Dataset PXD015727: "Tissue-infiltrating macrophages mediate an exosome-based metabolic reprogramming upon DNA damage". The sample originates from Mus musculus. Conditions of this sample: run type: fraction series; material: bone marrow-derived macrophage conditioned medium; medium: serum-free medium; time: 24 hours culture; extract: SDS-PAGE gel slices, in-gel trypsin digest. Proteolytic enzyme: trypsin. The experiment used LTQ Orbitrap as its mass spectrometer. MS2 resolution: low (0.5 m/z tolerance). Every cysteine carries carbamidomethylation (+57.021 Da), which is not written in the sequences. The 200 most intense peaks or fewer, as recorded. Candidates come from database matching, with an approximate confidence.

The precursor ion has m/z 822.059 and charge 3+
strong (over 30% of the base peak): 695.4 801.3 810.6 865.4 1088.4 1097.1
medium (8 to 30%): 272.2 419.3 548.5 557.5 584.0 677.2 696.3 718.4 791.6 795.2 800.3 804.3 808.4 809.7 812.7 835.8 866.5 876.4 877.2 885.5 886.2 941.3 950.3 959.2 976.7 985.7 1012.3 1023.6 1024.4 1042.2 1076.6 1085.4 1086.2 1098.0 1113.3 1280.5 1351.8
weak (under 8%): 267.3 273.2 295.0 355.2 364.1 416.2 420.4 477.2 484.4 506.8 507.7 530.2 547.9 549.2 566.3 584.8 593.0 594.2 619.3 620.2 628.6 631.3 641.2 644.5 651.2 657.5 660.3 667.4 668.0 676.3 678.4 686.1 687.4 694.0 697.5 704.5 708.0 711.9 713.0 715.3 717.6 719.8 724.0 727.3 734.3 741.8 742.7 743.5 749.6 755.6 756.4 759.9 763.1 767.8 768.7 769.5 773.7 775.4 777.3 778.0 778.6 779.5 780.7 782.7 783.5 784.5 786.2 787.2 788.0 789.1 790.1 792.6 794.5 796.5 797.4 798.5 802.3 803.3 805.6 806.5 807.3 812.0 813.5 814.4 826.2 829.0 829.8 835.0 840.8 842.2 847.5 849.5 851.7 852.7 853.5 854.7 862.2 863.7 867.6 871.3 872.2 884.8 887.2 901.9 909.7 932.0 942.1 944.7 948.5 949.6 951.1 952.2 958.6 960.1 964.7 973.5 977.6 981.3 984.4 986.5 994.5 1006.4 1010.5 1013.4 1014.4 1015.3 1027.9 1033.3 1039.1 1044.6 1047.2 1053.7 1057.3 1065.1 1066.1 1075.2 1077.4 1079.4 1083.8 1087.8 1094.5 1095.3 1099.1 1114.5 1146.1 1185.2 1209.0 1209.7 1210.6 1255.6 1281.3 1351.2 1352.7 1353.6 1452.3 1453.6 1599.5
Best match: FFSLAETGKLDAATM[+15.9949]GIMEM[+31.9898]PR [0.70] or FFSLAETGKLDAATM[+15.9949]GIM[+31.9898]EMPR [0.15]
Positional isomers that this scan does not fully resolve.
Organism: Mus musculus
Neutral mass: 2463.155 Da
Peak labels under the best match: 272.2 is y2, 566.3 is b5, 695.4 is b6 or y5, 791.6 is b15-H2O 2+, 796.5 is b7, 800.3 is b15 2+, 808.4 is y6, 829.0 is b16 2+, 835.0 is y15 2+, 847.5 is y7-H2O, 853.5 is b8, 865.4 is y7, 866.5 is y7 isotope, 876.4 is y16-H2O 2+ or b17-H2O 2+, 885.5 is y16 2+ or b17 2+, 950.3 is y17 2+, 985.7 is y18 2+, 1012.3 is y8, 1013.4 is y8 isotope, 1042.2 is y19 2+, 1076.6 is b10-H2O or y20-H2O 2+, 1085.4 is y20 2+, 1088.4 is b20-H2O 2+ or b20-NH3 2+, 1097.1 is b20 2+, 1209.7 is b11, 1210.6 is b11 isotope, 1351.8 is b13, 1352.7 is b13 isotope